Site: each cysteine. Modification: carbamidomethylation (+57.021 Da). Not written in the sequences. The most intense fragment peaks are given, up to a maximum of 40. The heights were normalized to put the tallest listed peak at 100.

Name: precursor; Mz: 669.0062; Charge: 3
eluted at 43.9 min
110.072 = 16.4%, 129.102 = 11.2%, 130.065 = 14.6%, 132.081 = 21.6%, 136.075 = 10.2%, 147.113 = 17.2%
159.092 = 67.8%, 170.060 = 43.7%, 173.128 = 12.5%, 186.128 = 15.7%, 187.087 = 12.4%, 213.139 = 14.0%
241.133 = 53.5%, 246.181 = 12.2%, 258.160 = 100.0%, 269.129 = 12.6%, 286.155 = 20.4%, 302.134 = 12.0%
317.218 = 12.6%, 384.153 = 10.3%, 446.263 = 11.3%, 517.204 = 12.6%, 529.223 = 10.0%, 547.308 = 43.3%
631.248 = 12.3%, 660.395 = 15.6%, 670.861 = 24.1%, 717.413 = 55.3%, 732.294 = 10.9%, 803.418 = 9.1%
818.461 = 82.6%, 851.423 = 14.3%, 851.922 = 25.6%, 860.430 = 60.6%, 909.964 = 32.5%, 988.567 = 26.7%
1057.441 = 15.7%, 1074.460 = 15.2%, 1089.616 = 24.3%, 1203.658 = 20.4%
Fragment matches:
y1 +K 147.11
y2 +V 246.18
y3 +A 317.22
y4 +E 446.26
y5 +T 547.31
y6 +I 660.40
y7 +G 717.41
y8 +T 818.46
y10 +GI 988.57
y11 +T 1089.62
y12 +N 1203.66
y13^2 +H 670.86
y16^2 +DTY 860.43
y17^2 +V 909.96
b2 +WV 286.16
b9 1074.46
y1-18 129.10
y16-18^2 851.42
y16-17^2 851.92
b9-17 1057.44
b9-17^2 529.22
a2 258.16
internal TEA 302.13
internal DTYH 517.20
H immonium 110.07
Y immonium 136.08
W immonium 159.09
Likeliest peptide: WVDTYHNTGITGITEAVK - very strong
Modifications: none; Elemental formula: C90H137N23O29; Calculated mass: 2003.9953 Da; Matched intensity: 76%

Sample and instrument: Biological source: Homo sapiens. Ion dissociation was performed by HCD.